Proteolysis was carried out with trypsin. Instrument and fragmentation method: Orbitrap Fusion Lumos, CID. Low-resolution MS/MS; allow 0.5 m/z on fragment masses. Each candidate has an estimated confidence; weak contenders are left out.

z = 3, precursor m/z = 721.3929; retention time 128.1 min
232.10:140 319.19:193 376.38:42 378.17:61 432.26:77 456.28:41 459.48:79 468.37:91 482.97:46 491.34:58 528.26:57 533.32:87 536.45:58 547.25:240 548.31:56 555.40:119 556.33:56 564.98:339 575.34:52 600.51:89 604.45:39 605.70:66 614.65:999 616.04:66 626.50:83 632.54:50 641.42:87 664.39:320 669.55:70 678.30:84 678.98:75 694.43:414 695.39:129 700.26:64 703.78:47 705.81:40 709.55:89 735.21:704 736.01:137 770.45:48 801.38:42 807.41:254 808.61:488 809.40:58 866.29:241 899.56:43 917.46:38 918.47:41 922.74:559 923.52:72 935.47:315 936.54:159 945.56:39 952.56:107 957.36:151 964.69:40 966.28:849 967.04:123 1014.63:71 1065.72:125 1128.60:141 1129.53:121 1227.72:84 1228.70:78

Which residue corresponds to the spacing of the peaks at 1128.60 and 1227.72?
The gap amounts to 99.12; the matching residue is valine (V) at residue mass 99.07.

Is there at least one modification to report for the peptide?
Yes. The peptide carries the following: a TMT 6/10/11-plex tag on the N-terminus.

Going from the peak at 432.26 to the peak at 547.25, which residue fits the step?
The difference is 114.99, which corresponds to aspartate (D), residue mass 115.03.

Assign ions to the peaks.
{"232.10": "y2", "319.19": "y3", "432.26": "y4", "547.25": "y5", "694.43": "y6", "807.41": "y7", "935.47": "y8", "468.37": "y8^2", "632.54": "y12^2", "456.28": "b2", "555.40": "b3", "626.50": "b4", "770.45": "b6", "899.56": "b7", "1014.63": "b8", "536.45": "b9^2", "1128.60": "b10", "564.98": "b10^2", "1227.72": "b11", "614.65": "b11^2", "678.30": "b12^2", "735.21": "b13^2", "808.61": "b14^2", "866.29": "b15^2", "922.74": "b16^2", "966.28": "b17^2", "917.46": "y8-18", "918.47": "y8-17", "669.55": "b12-18^2", "548.31": "y5+i", "556.33": "b3+i", "695.39": "y6+i", "936.54": "y8+i", "1129.53": "b10+i", "1228.70": "b11+i"}

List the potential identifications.
(tmt)-LLVAGSEDGGVQLFDISGR (prob. 0.99)

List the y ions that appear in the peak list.
y2, y3, y4, y5, y6, y7, y8 and y12.

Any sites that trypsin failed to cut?
No site was missed.